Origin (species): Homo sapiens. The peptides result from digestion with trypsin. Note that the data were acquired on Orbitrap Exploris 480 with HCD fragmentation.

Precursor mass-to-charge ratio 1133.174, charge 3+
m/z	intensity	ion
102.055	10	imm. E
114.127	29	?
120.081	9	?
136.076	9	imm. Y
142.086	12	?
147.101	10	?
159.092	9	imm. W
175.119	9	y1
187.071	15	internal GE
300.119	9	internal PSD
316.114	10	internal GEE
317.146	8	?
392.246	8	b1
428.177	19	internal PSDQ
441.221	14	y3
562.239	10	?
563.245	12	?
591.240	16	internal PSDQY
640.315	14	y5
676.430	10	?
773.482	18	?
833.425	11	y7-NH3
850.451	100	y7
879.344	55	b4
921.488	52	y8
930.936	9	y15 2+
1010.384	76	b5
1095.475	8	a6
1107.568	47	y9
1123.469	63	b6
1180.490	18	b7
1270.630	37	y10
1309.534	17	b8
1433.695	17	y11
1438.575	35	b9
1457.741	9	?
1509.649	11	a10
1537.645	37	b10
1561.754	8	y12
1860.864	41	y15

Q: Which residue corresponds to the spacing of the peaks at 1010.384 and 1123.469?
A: Subtraction gives 113.085, which matches the residue mass of leucine or isoleucine (L/I) (113.084).

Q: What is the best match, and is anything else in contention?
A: [TMTpro]-SY[Phospho]EDMIGEEVPSDQYYWAPLAQHER, probability 99%

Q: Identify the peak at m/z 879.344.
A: The ion observed at m/z 879.344 is b4. It represents the first 4 residues (SYED), charge 1+.

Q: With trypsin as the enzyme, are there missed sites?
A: No.

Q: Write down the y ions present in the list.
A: y1, y3, y5, y7, y8, y9, y10, y11, y12 and y15.